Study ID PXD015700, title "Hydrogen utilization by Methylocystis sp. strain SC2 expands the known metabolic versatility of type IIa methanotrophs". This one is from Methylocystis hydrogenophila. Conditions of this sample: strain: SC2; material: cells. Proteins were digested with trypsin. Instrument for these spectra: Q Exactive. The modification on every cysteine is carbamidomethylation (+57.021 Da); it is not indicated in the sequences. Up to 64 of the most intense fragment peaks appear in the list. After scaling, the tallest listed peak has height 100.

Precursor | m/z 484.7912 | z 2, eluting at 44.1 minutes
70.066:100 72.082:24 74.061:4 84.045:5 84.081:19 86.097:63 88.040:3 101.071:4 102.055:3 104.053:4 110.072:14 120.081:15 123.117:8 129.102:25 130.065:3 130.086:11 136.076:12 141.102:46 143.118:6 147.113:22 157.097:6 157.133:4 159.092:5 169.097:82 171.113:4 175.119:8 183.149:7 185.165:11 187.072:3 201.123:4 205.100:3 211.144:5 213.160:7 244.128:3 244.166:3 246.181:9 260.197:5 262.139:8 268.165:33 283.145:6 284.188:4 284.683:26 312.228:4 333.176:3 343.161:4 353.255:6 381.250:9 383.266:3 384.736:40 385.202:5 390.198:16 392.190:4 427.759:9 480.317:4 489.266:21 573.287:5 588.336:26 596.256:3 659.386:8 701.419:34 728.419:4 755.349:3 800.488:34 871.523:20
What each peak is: y1 147.113 | y2 262.139 | y3 333.176 | y4 390.198 | y5 489.266 | y6 588.336 | y7 701.419 | y8 800.488 | y9 871.523 | b2 169.097 | b3 268.165 | b4 381.250 | b5 480.317 | y1-H2O 129.102 | y1-NH3 130.086 | y2-H2O 244.128 | a2 141.102 | a4 353.255 | int(AV-CO) 143.118 | int(VG) 157.097 | int(AV) 171.113 | int(VI-CO) 185.165 | int(AD) 187.072 | int(VI) 213.160 | int(VIV) 312.228 | int(VGAD) 343.161 | int(AVIV) 383.266 | imm(P) 70.066 | imm(V) 72.082 | imm(K-NH3) 84.081 | imm(L/I) 86.097 | imm(D) 88.040
Sequence: PAVIVVGADK
Posterior probability: 0.99
Other possibilities: none found
Chemical formula: C44H77N11O13 | Monoisotopic mass: 967.5702 Da | Error: -2.5 ppm | Matched intensity: 73% | Bond coverage: 9 of 9 | Protein: ParA family protein (EHO51_09715, A0A3G8M5X7) | Neutral mass: 967.568 Da | Stretches of unproven order: none